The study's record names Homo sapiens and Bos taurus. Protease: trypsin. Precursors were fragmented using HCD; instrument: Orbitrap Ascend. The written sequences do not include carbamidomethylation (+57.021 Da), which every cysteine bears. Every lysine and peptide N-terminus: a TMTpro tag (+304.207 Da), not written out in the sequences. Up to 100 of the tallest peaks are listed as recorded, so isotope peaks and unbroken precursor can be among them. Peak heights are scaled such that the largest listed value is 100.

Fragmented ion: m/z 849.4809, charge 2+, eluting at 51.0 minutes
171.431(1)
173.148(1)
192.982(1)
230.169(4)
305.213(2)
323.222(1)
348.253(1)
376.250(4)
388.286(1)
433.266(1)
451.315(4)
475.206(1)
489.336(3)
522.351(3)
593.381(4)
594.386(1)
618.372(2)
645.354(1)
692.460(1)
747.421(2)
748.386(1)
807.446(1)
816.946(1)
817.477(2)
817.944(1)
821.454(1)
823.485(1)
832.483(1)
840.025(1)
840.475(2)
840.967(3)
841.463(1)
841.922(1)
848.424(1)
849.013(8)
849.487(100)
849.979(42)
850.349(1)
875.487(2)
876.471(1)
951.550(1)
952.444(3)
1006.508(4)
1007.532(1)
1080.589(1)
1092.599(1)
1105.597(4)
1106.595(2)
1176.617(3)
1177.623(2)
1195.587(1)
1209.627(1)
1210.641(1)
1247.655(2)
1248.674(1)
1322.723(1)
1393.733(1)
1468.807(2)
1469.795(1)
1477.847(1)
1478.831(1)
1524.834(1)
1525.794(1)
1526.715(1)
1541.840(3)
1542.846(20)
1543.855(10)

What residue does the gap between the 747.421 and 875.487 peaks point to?
Between the peaks lies a gap of 128.066, matching glutamine (Q), for which the residue mass is 128.059.

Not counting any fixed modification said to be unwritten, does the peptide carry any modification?
No modifications to list.

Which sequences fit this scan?
AIEEQMVAAK - 0.99

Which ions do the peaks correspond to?
y1 = 451.315 | y2 = 522.351 | y3 = 593.381 | y4 = 692.460 | y5 = 823.485 | y6 = 951.550 | y7 = 1080.589 | y8 = 1209.627 | y9 = 1322.723 | b1 = 376.250 | b2 = 489.336 | b3 = 618.372 | b4 = 747.421 | b5 = 875.487 | b6 = 1006.508 | b7 = 1105.597 | b8 = 1176.617 | b9 = 1247.655 | a1 = 348.253 | precursor-H2O++ = 840.475 | precursor-NH3++ = 840.967 | precursor++ = 849.487 | tag ion = 305.213 | y3 M+1 = 594.386 | precursor-NH3++ M+1 = 841.463 | b7 M+1 = 1106.595 | b8 M+1 = 1177.623

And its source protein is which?
RNA cytidine acetyltransferase (NAT10, Q9H0A0, Homo sapiens), residues 913 to 922.